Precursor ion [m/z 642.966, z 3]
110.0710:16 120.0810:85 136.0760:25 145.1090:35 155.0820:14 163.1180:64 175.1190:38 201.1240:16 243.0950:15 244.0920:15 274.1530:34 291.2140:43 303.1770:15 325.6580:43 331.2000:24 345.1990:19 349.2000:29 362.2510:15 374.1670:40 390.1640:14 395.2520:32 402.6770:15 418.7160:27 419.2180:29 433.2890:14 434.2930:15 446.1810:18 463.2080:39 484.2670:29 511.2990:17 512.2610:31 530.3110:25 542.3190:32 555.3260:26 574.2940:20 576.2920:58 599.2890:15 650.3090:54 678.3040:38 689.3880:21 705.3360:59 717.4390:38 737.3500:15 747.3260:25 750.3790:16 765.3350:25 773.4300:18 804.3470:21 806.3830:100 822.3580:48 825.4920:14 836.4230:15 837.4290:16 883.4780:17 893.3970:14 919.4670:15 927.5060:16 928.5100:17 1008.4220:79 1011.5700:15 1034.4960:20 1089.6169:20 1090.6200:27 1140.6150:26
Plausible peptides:
1. [+144.1021]-MTN[-17.0265]GFSGADLTEIC[+57.0215]QR 0.70
2. something else 0.30
Neutral mass: 1925.876 Da
Peak annotations: 175.1190 -> y(1) | 303.1770 -> y(2) | 463.2080 -> y(3) | 576.2920 -> y(4) | 705.3360 -> y(5) | 806.3830 -> y(6) | 919.4670 -> y(7) | 1034.4960 -> y(8) | 678.3040 -> b(5) | 765.3350 -> b(6) | 822.3580 -> b(7) | 893.3970 -> b(8) | 1008.4220 -> b(9) | 446.1810 -> y(3)-NH3 | 747.3260 -> b(6)-H2O | 804.3470 -> b(7)-H2O | 349.2000 -> a(2) | 650.3090 -> a(5) | 244.0920 -> int GAD | 120.0810 -> Imm-F | 145.1090 -> tag ion

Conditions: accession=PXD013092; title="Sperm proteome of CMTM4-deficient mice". The analysed material came from Mus musculus. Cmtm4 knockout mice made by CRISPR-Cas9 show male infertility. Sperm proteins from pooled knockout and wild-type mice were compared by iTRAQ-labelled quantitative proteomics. The sample: material: sperm; itraq mix: Cmtm4 knockout and wild type. Protease for the digest: trypsin. The instrument in this experiment was Q Exactive.